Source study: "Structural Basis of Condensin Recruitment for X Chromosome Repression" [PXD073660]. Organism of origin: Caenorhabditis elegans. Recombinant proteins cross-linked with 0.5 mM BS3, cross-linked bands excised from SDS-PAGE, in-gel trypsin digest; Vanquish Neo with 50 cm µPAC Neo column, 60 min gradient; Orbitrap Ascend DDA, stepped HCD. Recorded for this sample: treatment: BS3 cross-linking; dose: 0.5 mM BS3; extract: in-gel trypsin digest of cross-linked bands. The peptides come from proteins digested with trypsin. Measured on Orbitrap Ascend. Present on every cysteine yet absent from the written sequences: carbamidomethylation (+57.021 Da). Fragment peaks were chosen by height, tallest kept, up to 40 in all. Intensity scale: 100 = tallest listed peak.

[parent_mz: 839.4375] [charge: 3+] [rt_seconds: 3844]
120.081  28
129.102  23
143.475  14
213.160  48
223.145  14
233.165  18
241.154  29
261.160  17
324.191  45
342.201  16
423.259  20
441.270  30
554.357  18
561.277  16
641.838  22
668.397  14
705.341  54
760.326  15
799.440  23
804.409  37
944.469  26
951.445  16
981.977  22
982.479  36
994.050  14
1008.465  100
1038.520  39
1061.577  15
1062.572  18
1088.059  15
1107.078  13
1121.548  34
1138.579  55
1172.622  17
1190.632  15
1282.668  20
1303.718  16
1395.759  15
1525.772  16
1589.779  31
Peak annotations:
y7 705.341
y8 +V 804.409
y9 +M[+15.9949] 951.445
y10 +G 1008.465
y11 +L 1121.548
y11^2+ 561.277
y15 1589.779
y18^2+ +NMK 981.977
y19^2+ +L 1038.520
y20^2+ +V 1088.059
y21^2+ +T 1138.579
b2 +[+26.0157]-IT 241.154
b3 +T 342.201
b4 +V 441.270
b5 +L 554.357
b6 +N 668.397
b7 +M 799.440
b11 1282.668
b11^2+ 641.838
b12 +I 1395.759
y1-H2O 129.102
y10-CH4SO 944.469
y15-CH4SO 1525.772
b2-H2O 223.145
b3-H2O 324.191
b4-H2O 423.259
a2 213.160
y18^2+ isotope 982.479
Putative peptide: [+26.0157]-ITTVLNMKPEEILGM[+15.9949]VEEAAGTK
How sure: likely, 80%
Measured neutral mass: 2515.291 Da